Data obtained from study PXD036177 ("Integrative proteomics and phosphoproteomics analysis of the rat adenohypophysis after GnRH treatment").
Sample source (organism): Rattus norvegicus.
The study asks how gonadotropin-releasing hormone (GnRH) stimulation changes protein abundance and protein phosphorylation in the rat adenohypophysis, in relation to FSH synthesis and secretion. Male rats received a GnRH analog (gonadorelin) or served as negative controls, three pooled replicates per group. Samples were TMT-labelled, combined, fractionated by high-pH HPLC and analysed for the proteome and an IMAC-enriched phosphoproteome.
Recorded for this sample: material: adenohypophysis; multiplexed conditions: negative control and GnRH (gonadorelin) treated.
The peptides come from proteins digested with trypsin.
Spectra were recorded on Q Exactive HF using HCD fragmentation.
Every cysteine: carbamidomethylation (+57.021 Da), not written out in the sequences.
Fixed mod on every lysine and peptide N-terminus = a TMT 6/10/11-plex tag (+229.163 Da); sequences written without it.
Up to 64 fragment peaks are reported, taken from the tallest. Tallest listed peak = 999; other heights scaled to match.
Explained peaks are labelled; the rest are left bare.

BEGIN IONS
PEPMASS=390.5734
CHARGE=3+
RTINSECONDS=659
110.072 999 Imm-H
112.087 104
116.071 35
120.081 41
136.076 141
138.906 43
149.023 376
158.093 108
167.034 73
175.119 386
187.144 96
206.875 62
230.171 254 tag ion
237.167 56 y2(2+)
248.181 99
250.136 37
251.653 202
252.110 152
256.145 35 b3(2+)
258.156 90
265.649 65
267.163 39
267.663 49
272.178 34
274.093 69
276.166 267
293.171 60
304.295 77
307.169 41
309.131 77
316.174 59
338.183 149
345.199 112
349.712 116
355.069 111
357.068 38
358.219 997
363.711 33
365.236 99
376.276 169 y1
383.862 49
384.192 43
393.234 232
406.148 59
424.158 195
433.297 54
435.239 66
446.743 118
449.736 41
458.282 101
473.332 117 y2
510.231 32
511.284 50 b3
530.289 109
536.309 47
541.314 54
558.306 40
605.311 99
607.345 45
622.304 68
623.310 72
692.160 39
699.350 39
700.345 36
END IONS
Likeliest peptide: SHGVSPK (0.70) or something unlisted (0.30)